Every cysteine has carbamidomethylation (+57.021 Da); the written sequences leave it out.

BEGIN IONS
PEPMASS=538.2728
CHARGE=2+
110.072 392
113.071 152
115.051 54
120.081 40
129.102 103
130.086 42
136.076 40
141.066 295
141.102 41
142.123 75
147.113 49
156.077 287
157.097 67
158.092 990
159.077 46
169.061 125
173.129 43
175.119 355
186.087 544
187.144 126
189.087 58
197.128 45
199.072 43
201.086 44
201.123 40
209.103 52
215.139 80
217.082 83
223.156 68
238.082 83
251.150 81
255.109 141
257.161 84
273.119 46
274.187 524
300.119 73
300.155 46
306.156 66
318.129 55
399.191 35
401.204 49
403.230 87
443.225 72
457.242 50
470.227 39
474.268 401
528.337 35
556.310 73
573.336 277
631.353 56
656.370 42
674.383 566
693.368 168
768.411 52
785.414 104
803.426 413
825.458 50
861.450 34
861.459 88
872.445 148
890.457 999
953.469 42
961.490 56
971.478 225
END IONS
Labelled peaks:
175.119,y(1) +R
274.187,y(2) +V
403.230,y(3) +E
474.268,y(4) +A
573.336,y(5) +V
674.383,y(6) +T
803.426,y(7) +E
890.457,y(8) +S
961.490,y(9) +A
186.087,b(2) +NA
273.119,b(3) +S
257.161,y(2)-NH3
457.242,y(4)-NH3
556.310,y(5)-NH3
656.370,y(6)-H2O
785.414,y(7)-H2O
872.445,y(8)-H2O
169.061,b(2)-NH3
255.109,b(3)-H2O
158.092,a(2)
141.066,AS-H2O internal
159.077,AS internal
173.129,TV-CO internal
189.087,SE-CO internal
199.072,SE-H2O internal
201.086,AE internal
201.123,TV internal
217.082,SE internal
300.119,SET-H2O internal
300.155,VAE internal
318.129,SET internal
401.204,ETVA internal
Putative peptide: NASETVAEVR (prob. 0.99)
Modifications: none
Chemical formula: C43H74N14O18
Calculated monoisotopic mass: 1074.5306 Da
Mass error: +0.5 ppm
Cleavages seen: 9 of 9
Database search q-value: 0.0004
Measured neutral mass: 1074.531 Da

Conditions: Species listed for the study: Spodoptera frugiperda and Trichoplusia ni. Proteogenomic resource study building genome assemblies and gene predictions for the insect cell lines Sf21 (Spodoptera frugiperda) and High Five (Trichoplusia ni). Deep proteomes of each cell line were acquired to validate predicted genes; there is no experimental treatment. Conditions of this sample: strain: Sf21; material: cells; extract: tryptic peptides, high pH reversed-phase prefractionated; method: MaxQuant Andromeda peak list, HCD FTMS. Cleaved with trypsin. Note that fragments of known charge are reported as if singly charged.